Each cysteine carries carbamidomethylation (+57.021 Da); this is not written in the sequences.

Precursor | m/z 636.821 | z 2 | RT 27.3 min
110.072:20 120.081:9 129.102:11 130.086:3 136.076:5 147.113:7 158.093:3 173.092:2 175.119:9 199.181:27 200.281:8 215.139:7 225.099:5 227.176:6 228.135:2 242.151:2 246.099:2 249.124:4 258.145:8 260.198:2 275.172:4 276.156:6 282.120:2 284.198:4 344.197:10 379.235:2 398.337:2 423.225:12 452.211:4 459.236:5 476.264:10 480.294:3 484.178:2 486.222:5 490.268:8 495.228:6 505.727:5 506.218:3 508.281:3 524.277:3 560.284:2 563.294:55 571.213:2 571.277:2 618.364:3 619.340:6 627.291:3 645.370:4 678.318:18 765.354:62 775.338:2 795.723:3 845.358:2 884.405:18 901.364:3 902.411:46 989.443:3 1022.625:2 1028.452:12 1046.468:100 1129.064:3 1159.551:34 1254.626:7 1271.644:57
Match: IIGSHSDSPGFR
P(correct): 0.99
Other possibilities: none
Elemental formula: C55H85N17O18; Theoretical neutral mass: 1271.6258 Da; Matched intensity: 68%; Bond coverage: 9 of 11; Residues the ladder does not order: P9-F11
Interpreted peaks:
110.072: imm. H
120.081: imm. F
158.093: y1-NH3
175.119: y1
199.181: a2
225.099: int. SH
227.176: b2
258.145: int. IGS
282.120: int. GSH
284.198: b3
459.236: y4-NH3
476.264: y4
486.222: y9-H2O^2
495.228: y9^2
563.294: y5
571.277: y11-H2O^2
678.318: y6
765.354: y7
884.405: y8-H2O
902.411: y8
989.443: y9
1028.452: y10-H2O
1046.468: y10
1159.551: y11

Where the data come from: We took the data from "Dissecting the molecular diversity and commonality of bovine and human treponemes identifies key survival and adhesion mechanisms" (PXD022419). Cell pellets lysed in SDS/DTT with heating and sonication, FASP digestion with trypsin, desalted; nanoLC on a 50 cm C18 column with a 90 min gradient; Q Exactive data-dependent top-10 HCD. The sample: organism: Treponema phagedenis; material: cell pellet. Digestion enzyme: trypsin. Run on Q Exactive.